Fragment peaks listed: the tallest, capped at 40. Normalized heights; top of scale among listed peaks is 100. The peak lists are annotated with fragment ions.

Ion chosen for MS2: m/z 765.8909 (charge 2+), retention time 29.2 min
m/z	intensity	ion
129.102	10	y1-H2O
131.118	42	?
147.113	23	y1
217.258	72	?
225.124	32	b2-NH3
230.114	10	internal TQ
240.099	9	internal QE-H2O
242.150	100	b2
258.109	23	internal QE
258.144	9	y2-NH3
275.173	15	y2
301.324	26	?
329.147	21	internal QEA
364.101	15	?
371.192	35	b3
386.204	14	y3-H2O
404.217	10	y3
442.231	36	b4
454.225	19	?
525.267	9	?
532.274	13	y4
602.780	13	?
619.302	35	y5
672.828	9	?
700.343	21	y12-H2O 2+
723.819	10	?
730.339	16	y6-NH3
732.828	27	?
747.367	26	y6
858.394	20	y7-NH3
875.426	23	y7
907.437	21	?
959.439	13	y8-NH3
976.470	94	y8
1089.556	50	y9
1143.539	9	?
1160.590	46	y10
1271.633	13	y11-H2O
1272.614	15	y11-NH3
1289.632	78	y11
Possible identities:
  IQEALTQQSQEQK (confident, 99%)
Precursor error: -0.9 ppm
From protein: Coiled-coil domain-containing protein 91 (Ccdc91, Q9D8L5)
Position in protein: 274-286
Organism: Mus musculus
Observed mass: 1529.767 Da
Residues whose order the peaks leave open: I1-Q2

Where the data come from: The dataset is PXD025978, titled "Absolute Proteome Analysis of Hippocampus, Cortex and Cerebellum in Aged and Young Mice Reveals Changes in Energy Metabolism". Source species: Mus musculus. Label-free total protein approach proteomics comparing young (1 month) and aged (22 month) mouse brains. Hippocampus, frontal cortex and cerebellum from five animals per age group were analysed to assess age-related changes in energy metabolism and neurotransmission proteins. Sample conditions: strain: C57BL/10J; extract: SDS lysate, MED FASP LysC and trypsin digest. Enzymatic digestion was performed using trypsin. Run on Q Exactive HF, fragmented with HCD.